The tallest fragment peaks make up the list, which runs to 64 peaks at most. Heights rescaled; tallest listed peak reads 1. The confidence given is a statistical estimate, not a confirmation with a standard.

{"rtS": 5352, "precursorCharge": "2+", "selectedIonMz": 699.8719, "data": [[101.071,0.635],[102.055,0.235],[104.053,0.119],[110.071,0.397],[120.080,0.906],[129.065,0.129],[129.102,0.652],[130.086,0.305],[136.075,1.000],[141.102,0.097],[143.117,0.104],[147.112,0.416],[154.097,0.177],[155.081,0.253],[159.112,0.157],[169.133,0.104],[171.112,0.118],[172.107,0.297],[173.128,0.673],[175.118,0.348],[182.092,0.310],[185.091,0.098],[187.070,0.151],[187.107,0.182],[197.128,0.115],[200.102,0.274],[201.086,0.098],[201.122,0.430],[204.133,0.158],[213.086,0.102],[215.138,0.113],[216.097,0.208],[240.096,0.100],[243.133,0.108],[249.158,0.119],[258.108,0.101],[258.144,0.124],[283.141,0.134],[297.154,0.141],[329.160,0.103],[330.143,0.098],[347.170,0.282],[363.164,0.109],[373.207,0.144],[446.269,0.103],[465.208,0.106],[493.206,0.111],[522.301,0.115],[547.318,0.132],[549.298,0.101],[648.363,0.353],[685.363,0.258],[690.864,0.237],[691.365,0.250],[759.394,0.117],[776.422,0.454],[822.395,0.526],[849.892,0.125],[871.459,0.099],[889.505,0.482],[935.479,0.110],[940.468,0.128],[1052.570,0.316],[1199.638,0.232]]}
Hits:
- QAFYLQTTGLTR [0.99]
Mods: none | Chemical formula: C63H99N17O19 | Precursor mass error: -0.8 ppm | Matched intensity: 50% | Source protein: Metastasis associated 1 (MTA1, A0A671Z0G3) | Taxon: Sparus aurata | Stretches of unproven order: Q1-A2, G9-T11
Peaks accounted for: y(1) (175.12), y(4) (446.27), y(5) (547.32), y(6) (648.36), y(7) (776.42), y(8) (889.51), y(9) (1052.57), y(10) (1199.64), b(2) (200.10), b(3) (347.17), y(7)-17 (759.39), b(2)-18 (182.09), b(3)-18 (329.16), b(3)-17 (330.14), b(4)-17 (493.21), a(1) (101.07), a(2) (172.11), prec-18(2+) (690.86), int GL-28 (143.12), int GL (171.11), int LT-18 (197.13), int LT (215.14), int TTGL (373.21), imm F (120.08), imm Y (136.08), prec-18(2+)+i (691.37)

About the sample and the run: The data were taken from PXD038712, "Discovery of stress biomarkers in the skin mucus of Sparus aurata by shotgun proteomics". Species sampled: Sparus aurata. Recorded for this sample: material: skin mucus; treatment: hypoxia. Proteins were cut into peptides with trypsin. Instrument for these spectra: Q Exactive.